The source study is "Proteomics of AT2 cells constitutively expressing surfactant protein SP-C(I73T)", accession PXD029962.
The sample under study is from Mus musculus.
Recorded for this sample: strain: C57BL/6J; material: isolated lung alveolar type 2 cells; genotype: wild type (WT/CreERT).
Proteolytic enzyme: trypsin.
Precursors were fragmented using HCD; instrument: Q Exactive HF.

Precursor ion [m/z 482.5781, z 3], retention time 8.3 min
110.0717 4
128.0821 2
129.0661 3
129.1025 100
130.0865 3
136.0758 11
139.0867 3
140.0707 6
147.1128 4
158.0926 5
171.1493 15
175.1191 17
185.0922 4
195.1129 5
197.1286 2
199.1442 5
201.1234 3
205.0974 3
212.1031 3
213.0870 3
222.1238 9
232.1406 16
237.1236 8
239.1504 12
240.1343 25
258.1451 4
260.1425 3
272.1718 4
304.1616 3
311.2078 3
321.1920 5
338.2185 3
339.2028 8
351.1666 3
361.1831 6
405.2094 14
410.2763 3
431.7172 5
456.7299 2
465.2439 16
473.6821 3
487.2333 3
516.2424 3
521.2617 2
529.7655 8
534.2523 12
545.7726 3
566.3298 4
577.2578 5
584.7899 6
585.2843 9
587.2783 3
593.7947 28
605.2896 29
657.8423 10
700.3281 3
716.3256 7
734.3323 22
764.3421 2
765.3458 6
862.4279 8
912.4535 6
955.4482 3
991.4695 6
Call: MKQEPVRSEEGR
Posterior probability: 99%
Source protein: Rho-related GTP-binding protein RhoC (Rhoc, Q62159)
Peak assignments:
110.0717 4 unassigned
128.0821 2 unassigned
129.0661 3 unassigned
129.1025 100 unassigned
130.0865 3 unassigned
136.0758 11 unassigned
139.0867 3 unassigned
140.0707 6 unassigned
147.1128 4 unassigned
158.0926 5 y(1)-NH3
171.1493 15 unassigned
175.1191 17 y(1)
185.0922 4 unassigned
195.1129 5 unassigned
197.1286 2 unassigned
199.1442 5 unassigned
201.1234 3 unassigned
205.0974 3 unassigned
212.1031 3 unassigned
213.0870 3 unassigned
222.1238 9 unassigned
232.1406 16 y(2)
237.1236 8 unassigned
239.1504 12 unassigned
240.1343 25 unassigned
258.1451 4 unassigned
260.1425 3 b(2)
272.1718 4 unassigned
304.1616 3 unassigned
311.2078 3 unassigned
321.1920 5 unassigned
338.2185 3 unassigned
339.2028 8 unassigned
351.1666 3 unassigned
361.1831 6 y(3)
405.2094 14 unassigned
410.2763 3 unassigned
431.7172 5 unassigned
456.7299 2 y(8)-NH3^2+
465.2439 16 y(8)^2+
473.6821 3 unassigned
487.2333 3 unassigned
516.2424 3 unassigned
521.2617 2 unassigned
529.7655 8 y(9)^2+
534.2523 12 unassigned
545.7726 3 unassigned
566.3298 4 unassigned
577.2578 5 y(5)
584.7899 6 y(10)-H2O^2+
585.2843 9 y(10)-NH3^2+
587.2783 3 unassigned
593.7947 28 y(10)^2+
605.2896 29 unassigned
657.8423 10 y(11)^2+
700.3281 3 unassigned
716.3256 7 y(6)-NH3
734.3323 22 unassigned
764.3421 2 unassigned
765.3458 6 unassigned
862.4279 8 unassigned
912.4535 6 y(8)-NH3
955.4482 3 unassigned
991.4695 6 unassigned
Likely co-fragmented peptide: QKVVEKEAETER (3+), giving 304.1616 is y(2), 405.2094 is y(3), 534.2523 is y(4), 605.2896 is y(5), 734.3323 is y(6), 862.4279 is y(7), 991.4695 is y(8)